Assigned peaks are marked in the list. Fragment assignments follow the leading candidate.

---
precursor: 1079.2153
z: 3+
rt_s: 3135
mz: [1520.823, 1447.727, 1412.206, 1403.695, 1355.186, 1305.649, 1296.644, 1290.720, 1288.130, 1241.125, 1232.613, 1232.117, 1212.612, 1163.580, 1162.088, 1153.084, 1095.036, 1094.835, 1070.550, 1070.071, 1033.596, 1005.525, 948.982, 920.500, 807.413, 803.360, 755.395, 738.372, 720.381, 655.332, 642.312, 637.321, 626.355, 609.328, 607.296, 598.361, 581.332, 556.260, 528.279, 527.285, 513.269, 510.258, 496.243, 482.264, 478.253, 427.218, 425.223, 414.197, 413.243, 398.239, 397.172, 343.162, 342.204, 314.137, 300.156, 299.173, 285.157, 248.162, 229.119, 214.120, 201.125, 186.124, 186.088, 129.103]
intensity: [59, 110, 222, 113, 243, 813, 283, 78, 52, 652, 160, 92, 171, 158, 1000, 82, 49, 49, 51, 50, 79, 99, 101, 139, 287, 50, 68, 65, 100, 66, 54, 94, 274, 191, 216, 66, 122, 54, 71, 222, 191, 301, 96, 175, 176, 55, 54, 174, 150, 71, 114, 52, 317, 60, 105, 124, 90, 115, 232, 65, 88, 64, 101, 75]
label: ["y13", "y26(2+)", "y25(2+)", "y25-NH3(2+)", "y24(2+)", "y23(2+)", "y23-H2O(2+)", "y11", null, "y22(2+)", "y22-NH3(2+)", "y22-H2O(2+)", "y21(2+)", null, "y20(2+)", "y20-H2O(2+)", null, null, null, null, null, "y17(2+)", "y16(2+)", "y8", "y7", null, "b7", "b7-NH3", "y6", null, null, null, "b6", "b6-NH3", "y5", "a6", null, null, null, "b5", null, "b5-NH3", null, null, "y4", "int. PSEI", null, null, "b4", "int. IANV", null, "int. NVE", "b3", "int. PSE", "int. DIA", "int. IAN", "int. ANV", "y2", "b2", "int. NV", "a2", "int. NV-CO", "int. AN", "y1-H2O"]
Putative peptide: LDIANVEGTPSEIFNDTEKELLSIETETK (very high)
Calculated mass: 3234.6031 Da; Mass error: +6.5 ppm; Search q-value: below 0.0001; From protein: A-type ATP synthase subunit I (atpI, Q6LYF2); Protein positions: 236-264; Organism: Methanococcus maripaludis; Neutral mass: 3234.624 Da; Residues whose order the peaks leave open: L1-D2, P10-E12, F14-D16, T17-E18, K19-L21, T26-E27, T28-K29

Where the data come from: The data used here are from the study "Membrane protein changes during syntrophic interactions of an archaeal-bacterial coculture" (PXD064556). Species listed for the study: Nitratidesulfovibrio vulgaris str. Hildenborough and Methanococcus maripaludis S2. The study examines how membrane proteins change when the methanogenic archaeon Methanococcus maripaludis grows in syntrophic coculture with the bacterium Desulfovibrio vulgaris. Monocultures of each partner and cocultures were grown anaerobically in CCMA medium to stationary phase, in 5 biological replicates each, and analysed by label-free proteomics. Recorded for this sample: material: whole cells; medium: CCMA medium, anaerobic, 37 °C; time: stationary phase. Proteolytic enzyme: trypsin. Spectra were acquired by HCD fragmentation; the instrument was Orbitrap Exploris 480.